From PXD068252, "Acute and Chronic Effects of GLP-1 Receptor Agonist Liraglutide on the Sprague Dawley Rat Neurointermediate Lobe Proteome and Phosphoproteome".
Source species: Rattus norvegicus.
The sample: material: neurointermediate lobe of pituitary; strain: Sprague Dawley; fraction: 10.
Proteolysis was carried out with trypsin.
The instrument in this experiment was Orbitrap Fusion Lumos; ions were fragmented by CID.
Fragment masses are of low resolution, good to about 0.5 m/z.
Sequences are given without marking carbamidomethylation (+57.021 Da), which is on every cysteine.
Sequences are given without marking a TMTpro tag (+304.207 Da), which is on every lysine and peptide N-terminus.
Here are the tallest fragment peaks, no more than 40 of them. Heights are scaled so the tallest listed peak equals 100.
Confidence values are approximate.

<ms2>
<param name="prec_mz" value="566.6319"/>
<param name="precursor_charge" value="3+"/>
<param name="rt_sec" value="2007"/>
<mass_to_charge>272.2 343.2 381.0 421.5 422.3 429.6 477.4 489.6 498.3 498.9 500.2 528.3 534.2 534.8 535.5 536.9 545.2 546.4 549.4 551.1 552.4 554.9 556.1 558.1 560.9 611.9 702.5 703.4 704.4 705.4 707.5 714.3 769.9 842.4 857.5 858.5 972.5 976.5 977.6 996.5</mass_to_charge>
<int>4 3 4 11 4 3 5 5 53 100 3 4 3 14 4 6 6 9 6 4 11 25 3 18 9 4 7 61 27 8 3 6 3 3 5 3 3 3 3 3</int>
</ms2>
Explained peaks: 272.2 -> y2 +PR, 343.2 -> y3 +A, 528.3 -> y5 +GQ, 421.5 -> y8^2 +PES, 498.3 -> y10^2 +PG, 477.4 -> b2 +AT, 703.4 -> b4 +PE, 857.5 -> b6 +PG, 546.4 -> a3, 560.9 -> precursor-H2O^3, 704.4 -> b4 M+1, 858.5 -> b6 M+1
Candidate sequences:
1) ATPEPGPESGQAPR (0.90)
Bonds covered: 6 of 13 | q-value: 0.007 | Species: Rattus norvegicus | Observed mass: 1696.874 Da | Order taken from the database: A1-T2, P3-E4, P5-G6, P7-S9, G10-Q11, P13-R14